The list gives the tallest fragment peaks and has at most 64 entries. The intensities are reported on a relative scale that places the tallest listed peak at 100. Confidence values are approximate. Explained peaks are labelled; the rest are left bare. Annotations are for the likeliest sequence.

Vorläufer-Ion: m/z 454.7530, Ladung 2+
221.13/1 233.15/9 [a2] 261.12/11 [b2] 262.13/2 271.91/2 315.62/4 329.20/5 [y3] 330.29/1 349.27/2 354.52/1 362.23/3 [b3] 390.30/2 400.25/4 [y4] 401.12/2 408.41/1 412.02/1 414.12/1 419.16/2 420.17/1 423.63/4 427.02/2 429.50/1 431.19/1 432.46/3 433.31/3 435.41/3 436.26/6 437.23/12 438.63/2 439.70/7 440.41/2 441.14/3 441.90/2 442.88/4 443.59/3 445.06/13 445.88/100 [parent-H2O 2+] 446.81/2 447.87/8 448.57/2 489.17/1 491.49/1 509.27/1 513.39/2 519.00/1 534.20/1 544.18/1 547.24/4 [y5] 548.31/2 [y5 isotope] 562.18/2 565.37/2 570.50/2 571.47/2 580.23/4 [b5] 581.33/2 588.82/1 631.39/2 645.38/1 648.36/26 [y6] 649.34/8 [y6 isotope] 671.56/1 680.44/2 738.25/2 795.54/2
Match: LFTFAGPR 99%
Elemental formula: C44H65N11O10
Calculated mass: 907.4916 Da
Mass error: -0.2 ppm

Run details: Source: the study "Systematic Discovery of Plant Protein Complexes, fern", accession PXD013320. The sample derives from Ceratopteris richardii. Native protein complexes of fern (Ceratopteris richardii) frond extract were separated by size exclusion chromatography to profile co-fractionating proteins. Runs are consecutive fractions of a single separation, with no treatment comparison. Recorded for this sample: run type: fraction series; material: frond extract; extract: native extract, size exclusion chromatography. The digest was prepared with trypsin. Data acquired on Orbitrap Fusion. Fragment masses are of low resolution, good to about 0.5 m/z.